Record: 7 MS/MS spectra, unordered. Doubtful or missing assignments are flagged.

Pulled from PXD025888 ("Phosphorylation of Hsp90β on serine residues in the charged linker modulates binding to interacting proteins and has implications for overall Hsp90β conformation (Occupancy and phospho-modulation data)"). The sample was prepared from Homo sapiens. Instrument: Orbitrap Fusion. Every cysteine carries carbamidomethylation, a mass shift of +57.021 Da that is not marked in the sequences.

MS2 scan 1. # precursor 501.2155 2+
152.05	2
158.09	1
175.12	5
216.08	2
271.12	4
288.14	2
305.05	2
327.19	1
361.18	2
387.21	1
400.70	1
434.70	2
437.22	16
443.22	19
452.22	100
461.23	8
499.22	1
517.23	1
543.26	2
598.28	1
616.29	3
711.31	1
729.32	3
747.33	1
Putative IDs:
- MRVSS[Phospho]GER | 55%
- MRVS[Phospho]SGER | 45%
The doubt is over which residue is modified.
Protein match: Peptidyl-prolyl cis-trans isomerase G (PPIG, Q13427)
Marked peaks (first sequence):
| m/z | ion |
|---|---|
| 158.09 | y1-NH3 |
| 175.12 | y1 |
| 271.12 | b2-NH3 |
| 288.14 | b2 |
| 361.18 | y3 |
| 387.21 | b3 |
| 452.22 | parent-H3PO4 2+ |
| 517.23 | y5-H3PO4 |
| 543.26 | b5-H3PO4 |
| 616.29 | y6-H3PO4 |
| 729.32 | b7-H3PO4 |

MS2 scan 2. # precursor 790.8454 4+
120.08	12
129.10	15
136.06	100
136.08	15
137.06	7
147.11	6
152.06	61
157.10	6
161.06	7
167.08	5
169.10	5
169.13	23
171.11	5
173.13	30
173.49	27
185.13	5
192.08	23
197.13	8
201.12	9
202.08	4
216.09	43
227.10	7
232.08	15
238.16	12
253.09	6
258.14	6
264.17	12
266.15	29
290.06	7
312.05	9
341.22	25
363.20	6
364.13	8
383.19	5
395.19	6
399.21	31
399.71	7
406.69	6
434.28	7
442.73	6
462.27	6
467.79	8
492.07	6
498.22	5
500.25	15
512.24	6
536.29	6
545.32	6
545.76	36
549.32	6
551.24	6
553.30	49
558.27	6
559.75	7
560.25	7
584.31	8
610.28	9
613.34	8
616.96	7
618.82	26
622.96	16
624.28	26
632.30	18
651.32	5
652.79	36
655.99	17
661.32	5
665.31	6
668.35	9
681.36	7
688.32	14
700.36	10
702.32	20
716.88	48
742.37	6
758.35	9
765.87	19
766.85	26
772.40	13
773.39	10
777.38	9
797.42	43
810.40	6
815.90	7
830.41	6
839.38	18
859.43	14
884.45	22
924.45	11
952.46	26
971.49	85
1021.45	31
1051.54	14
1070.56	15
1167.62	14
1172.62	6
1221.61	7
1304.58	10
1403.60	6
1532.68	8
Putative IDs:
- SLGYHGSSYS[Phospho]PEGVEPVS[Phospho]PVSSPSLTHDK | 85%
- SLGYHGSS[Phospho]YSPEGVEPVS[Phospho]PVSSPSLTHDK | 10%
The doubt is over which residue is modified.
Explained intensity: 49%
Protein match: Nuclear receptor corepressor 2 (NCOR2, Q9Y618)
Marked peaks (first sequence):
| m/z | ion |
|---|---|
| 129.10 | y1-H2O |
| 136.08 | imm Y |
| 147.11 | y1 |
| 157.10 | internal GV |
| 169.13 | internal PV-CO |
| 171.11 | internal LG |
| 173.13 | a2 |
| 197.13 | internal PV |
| 201.12 | b2 |
| 227.10 | internal PE |
| 253.09 | internal HD |
| 258.14 | b3 |
| 364.13 | internal PVS[Phospho] |
| 383.19 | internal PEGV |
| 395.19 | b8 2+ |
| 399.21 | y3 |
| 442.73 | y8 2+ |
| 500.25 | y4 |
| 512.24 | internal PEGVE |
| 536.29 | internal PSLTH |
| 558.27 | b5 |
| 559.75 | b11-H3PO4 2+ |
| 560.25 | internal PVS[Phospho]PV |
| 584.31 | y11 2+ |
| 613.34 | y5 |
| 618.82 | y12-H3PO4 2+ |
| 624.28 | b12-H3PO4 2+ |
| 651.32 | internal PSLTHD |
| 652.79 | b13-H3PO4 2+ |
| 668.35 | y13-H3PO4 2+ |
| 700.36 | y6 |
| 702.32 | b7 |
| 716.88 | y14-H3PO4 2+ |
| 765.87 | y14 2+ |
| 766.85 | b15-H3PO4 2+ |
| 797.42 | y7 |
| 830.41 | y15 2+ |
| 859.43 | y17-H3PO4 2+ |
| 884.45 | y8 |
| 952.46 | b9 |
| 971.49 | y9 |
| 1021.45 | y19 2+ |
| 1070.56 | y10 |
| 1167.62 | y11 |
| 1304.58 | b13-H3PO4 |
| 1403.60 | b14-H3PO4 |
| 1532.68 | b15-H3PO4 |

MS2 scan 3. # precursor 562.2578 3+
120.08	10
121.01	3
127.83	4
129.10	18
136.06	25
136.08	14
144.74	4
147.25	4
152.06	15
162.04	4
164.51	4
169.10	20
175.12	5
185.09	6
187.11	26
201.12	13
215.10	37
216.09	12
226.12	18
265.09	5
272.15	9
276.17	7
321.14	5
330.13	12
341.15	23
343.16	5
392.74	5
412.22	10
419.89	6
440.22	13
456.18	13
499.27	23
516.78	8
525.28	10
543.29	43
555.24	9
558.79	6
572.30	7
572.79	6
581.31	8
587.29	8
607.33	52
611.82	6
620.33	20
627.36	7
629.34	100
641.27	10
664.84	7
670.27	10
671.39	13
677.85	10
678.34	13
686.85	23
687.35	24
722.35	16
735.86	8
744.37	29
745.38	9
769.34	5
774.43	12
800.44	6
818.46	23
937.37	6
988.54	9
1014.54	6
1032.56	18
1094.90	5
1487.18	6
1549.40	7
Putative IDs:
- VDDPQDVFKPTTS[Phospho]R | 45%
- VDDPQDVFKPT[Phospho]TSR | 35%
- VDDPQDVFKPTT[Phospho]SR | 20%
The doubt is over which residue is modified.
Protein match: SUN domain-containing protein 1 (SUN1, O94901)
Marked peaks (first sequence):
| m/z | ion |
|---|---|
| 120.08 | imm F |
| 175.12 | y1 |
| 187.11 | a2 |
| 215.10 | b2 |
| 226.12 | internal PQ |
| 272.15 | y5-H3PO4 2+ |
| 276.17 | internal FK |
| 321.14 | y5 2+ |
| 330.13 | b3 |
| 341.15 | internal DPQ |
| 343.16 | internal QDV |
| 440.22 | internal PQDV |
| 456.18 | internal DDPQ |
| 516.78 | y9-H3PO4 2+ |
| 543.29 | y5-H3PO4 |
| 555.24 | b5 |
| 587.29 | internal PQDVF |
| 629.34 | y11-H3PO4 2+ |
| 641.27 | y5 |
| 670.27 | b6 |
| 671.39 | y6-H3PO4 |
| 686.85 | y12-H3PO4 2+ |
| 687.35 | y12-H3PO4 2+ isotope |
| 744.37 | y13-H3PO4 2+ |
| 769.34 | b7 |
| 818.46 | y7-H3PO4 |
| 1032.56 | y9-H3PO4 |

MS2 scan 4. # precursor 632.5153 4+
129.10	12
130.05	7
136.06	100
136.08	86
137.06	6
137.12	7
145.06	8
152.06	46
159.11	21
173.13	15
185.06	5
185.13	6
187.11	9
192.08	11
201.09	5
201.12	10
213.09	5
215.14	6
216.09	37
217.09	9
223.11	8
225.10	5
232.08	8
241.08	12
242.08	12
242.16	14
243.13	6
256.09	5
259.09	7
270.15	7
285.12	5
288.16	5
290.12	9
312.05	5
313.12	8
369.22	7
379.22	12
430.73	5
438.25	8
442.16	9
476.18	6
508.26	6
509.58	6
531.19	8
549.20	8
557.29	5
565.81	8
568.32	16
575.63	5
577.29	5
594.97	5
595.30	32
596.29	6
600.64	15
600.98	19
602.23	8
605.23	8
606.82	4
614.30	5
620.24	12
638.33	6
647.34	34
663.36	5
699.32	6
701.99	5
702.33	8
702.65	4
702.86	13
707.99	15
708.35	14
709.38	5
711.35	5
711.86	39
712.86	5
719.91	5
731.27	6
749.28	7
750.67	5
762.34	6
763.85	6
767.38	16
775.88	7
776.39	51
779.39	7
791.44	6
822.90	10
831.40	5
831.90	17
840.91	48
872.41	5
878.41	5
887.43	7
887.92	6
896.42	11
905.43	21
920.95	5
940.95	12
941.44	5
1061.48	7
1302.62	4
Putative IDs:
- GSYGS[Phospho]DAEEEEYR[Label:13C(6)15N(4)]QQLSEHSK[Label:13C(6)15N(2)] | 80%
- GS[Phospho]YGSDAEEEEYR[Label:13C(6)15N(4)]QQLSEHSK[Label:13C(6)15N(2)] | 15%
The doubt is over which residue is modified.
Protein match: Tight junction protein 2 (TJP2, Q9UDY2)
Marked peaks (first sequence):
| m/z | ion |
|---|---|
| 136.08 | imm Y |
| 137.12 | y1-H2O |
| 145.06 | b2 |
| 173.13 | internal LS-CO |
| 201.09 | internal AE |
| 201.12 | internal LS |
| 217.09 | internal SE |
| 225.10 | internal HS |
| 241.08 | internal EE-H2O |
| 242.16 | y2 |
| 259.09 | internal EE |
| 290.12 | b3-H2O |
| 379.22 | y3 |
| 508.26 | y4 |
| 549.20 | b6-H3PO4 |
| 557.29 | y9-NH3 2+ |
| 565.81 | y9 2+ |
| 577.29 | y5-H2O |
| 595.30 | y5 |
| 620.24 | b7-H3PO4 |
| 638.33 | y10-H2O 2+ |
| 647.34 | y10 2+ |
| 702.86 | y11-H2O 2+ |
| 711.86 | y11 2+ |
| 749.28 | b8-H3PO4 |
| 767.38 | y12-H2O 2+ |
| 776.39 | y12 2+ |
| 831.90 | y13-H2O 2+ |
| 840.91 | y13 2+ |
| 896.42 | y14-H2O 2+ |
| 905.43 | y14 2+ |
| 940.95 | y15 2+ |
| 941.44 | y15 2+ isotope |
| 1061.48 | y18-H3PO4 2+ |

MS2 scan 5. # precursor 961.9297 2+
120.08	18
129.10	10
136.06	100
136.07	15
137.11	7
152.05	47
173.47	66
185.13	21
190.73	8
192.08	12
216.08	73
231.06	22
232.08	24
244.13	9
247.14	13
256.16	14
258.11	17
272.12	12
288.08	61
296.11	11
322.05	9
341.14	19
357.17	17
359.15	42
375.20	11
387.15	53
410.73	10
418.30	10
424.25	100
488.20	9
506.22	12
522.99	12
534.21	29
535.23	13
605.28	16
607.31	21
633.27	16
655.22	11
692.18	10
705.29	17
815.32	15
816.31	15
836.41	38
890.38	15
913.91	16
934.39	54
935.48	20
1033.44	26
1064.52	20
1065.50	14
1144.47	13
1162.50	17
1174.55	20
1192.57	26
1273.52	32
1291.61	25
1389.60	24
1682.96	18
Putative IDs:
- DDGVFVQEVTQNS[Phospho]PAAR[Label:13C(6)15N(4)] | 99%
Explained intensity: 59%
Protein match: Neuroblast differentiation-associated protein AHNAK (AHNAK, Q09666)
Marked peaks:
| m/z | ion |
|---|---|
| 120.08 | imm F |
| 185.13 | y1 |
| 231.06 | b2 |
| 247.14 | internal VF |
| 256.16 | y2 |
| 258.11 | internal QE |
| 272.12 | internal DGV |
| 288.08 | b3 |
| 357.17 | internal VQE |
| 359.15 | a4 |
| 375.20 | internal FVQ |
| 387.15 | b4 |
| 424.25 | y4 |
| 506.22 | a5 |
| 534.21 | b5 |
| 605.28 | a6 |
| 607.31 | y6-H3PO4 |
| 633.27 | b6 |
| 705.29 | y6 |
| 815.32 | y7-H2O |
| 816.31 | y7-NH3 |
| 836.41 | y8-H3PO4 |
| 890.38 | b8 |
| 934.39 | y8 |
| 935.48 | y9-H3PO4 |
| 1033.44 | y9 |
| 1064.52 | y10-H3PO4 |
| 1144.47 | y10-H2O |
| 1162.50 | y10 |
| 1192.57 | y11-H3PO4 |
| 1273.52 | y11-NH3 |
| 1389.60 | y12 |

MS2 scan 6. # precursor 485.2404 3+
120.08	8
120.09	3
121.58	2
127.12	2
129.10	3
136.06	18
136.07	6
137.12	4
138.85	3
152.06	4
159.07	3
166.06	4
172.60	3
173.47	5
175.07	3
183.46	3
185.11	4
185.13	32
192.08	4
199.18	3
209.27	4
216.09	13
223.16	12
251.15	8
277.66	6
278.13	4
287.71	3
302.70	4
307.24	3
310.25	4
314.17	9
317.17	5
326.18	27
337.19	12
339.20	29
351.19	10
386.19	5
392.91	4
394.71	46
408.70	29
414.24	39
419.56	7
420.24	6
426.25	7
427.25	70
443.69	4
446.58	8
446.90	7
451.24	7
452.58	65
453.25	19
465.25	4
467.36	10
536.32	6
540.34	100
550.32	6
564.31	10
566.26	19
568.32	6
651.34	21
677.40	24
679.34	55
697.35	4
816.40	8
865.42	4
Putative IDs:
- DSR[Label:13C(6)15N(4)]QS[Phospho]IHILER[Label:13C(6)15N(4)] | 80%
- DS[Phospho]R[Label:13C(6)15N(4)]QSIHILER[Label:13C(6)15N(4)] | 20%
The doubt is over which residue is modified.
Protein match: Oxysterol-binding protein-related protein 6 (OSBPL6, Q9BZF3)
Marked peaks (first sequence):
| m/z | ion |
|---|---|
| 175.07 | a2 |
| 185.13 | y1 |
| 223.16 | internal IH-CO |
| 251.15 | internal IH |
| 314.17 | y2 |
| 339.20 | y5 2+ |
| 408.70 | b7-H3PO4 2+ |
| 427.25 | y3 |
| 446.90 | y10 3+ |
| 452.58 | parent-H3PO4 3+ |
| 465.25 | b8-H3PO4 2+ |
| 540.34 | y4 |
| 566.26 | b5-H3PO4 |
| 677.40 | y5 |
| 679.34 | b6-H3PO4 |
| 816.40 | b7-H3PO4 |

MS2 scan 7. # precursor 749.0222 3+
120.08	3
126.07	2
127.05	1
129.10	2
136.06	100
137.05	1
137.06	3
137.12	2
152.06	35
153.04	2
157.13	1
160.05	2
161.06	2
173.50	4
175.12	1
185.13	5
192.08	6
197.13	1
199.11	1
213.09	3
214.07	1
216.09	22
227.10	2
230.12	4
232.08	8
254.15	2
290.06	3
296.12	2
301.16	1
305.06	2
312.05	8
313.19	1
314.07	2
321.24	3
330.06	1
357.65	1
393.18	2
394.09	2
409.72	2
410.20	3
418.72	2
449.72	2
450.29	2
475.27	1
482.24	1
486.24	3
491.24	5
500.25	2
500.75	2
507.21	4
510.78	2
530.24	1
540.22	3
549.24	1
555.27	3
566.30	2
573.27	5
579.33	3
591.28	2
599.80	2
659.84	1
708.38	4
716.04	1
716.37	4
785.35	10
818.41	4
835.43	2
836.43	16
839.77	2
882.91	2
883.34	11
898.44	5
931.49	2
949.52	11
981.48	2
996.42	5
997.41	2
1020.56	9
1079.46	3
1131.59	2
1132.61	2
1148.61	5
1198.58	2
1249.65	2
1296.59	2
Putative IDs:
- R[Label:13C(6)15N(4)]SYSS[Phospho]PDITQAIQEEEK[Label:13C(6)15N(2)]R[Label:13C(6)15N(4)] | 60%
- R[Label:13C(6)15N(4)]SYS[Phospho]SPDITQAIQEEEK[Label:13C(6)15N(2)]R[Label:13C(6)15N(4)] | 35%
The doubt is over which residue is modified.
Protein match: Ubiquitin carboxyl-terminal hydrolase 8 (USP8, P40818)
Marked peaks (first sequence):
| m/z | ion |
|---|---|
| 185.13 | y1 |
| 254.15 | b2 |
| 301.16 | internal TQA |
| 313.19 | internal QAI |
| 321.24 | y2 |
| 393.18 | b7-H3PO4 2+ |
| 409.72 | y6-H2O 2+ |
| 410.20 | y6-NH3 2+ |
| 418.72 | y6 2+ |
| 449.72 | b8-H3PO4 2+ |
| 450.29 | y3 |
| 475.27 | y7 2+ |
| 486.24 | b4-H2O |
| 500.25 | b9-H3PO4 2+ |
| 500.75 | b9-H3PO4 2+ isotope |
| 510.78 | y8 2+ |
| 540.22 | b9-H2O 2+ |
| 549.24 | b9 2+ |
| 566.30 | y9-NH3 2+ |
| 573.27 | b5-H3PO4 |
| 579.33 | y4 |
| 599.80 | b11-H3PO4 2+ |
| 708.38 | y5 |
| 716.37 | parent-H3PO4 3+ |
| 785.35 | b7-H3PO4 |
| 818.41 | y6-H2O |
| 836.43 | y6 |
| 883.34 | b7 |
| 898.44 | b8-H3PO4 |
| 931.49 | y7-H2O |
| 949.52 | y7 |
| 996.42 | b8 |
| 997.41 | b8 isotope |
| 1020.56 | y8 |
| 1079.46 | b9-H2O |
| 1131.59 | y9-NH3 |
| 1132.61 | y9-NH3 isotope |
| 1148.61 | y9 |
| 1198.58 | b11-H3PO4 |
| 1249.65 | y10 |
| 1296.59 | b11 |